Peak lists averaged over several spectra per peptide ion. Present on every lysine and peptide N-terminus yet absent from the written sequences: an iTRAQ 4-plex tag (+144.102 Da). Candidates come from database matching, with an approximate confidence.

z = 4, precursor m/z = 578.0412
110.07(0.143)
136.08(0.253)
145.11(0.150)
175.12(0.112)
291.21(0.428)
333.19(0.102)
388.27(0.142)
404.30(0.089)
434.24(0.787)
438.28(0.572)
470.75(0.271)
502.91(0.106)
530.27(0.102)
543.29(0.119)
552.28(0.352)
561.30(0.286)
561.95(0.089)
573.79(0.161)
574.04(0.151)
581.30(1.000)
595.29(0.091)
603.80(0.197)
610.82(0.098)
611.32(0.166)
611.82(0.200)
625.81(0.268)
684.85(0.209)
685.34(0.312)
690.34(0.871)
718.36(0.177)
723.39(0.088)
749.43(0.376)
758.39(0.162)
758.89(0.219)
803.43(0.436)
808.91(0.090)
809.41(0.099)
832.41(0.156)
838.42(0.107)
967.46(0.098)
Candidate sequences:
1) VTSEELHYFVQNHFTSAR	0.99
Modifications: only the fixed ones; Calculated monoisotopic mass: 2308.1358 Da
Assigned peaks: [(110.07, "Imm-H"), (136.08, "Imm-Y"), (145.11, "tag ion"), (175.12, "y1"), (333.19, "y3"), (434.24, "y4"), (470.75, "b7^2"), (502.91, "y12^3"), (530.27, "y9^2"), (543.29, "b4-18"), (552.28, "b8^2"), (561.30, "b4"), (573.79, "precursor-17^4"), (574.04, "precursor-17^4 13C"), (581.30, "y5"), (595.29, "y10-17^2"), (603.80, "y10^2"), (625.81, "b9^2"), (690.34, "b5"), (718.36, "y6"), (803.43, "b6"), (832.41, "y7")]

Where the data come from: This sample is of Plasmodium falciparum origin. Fragmentation | HCD.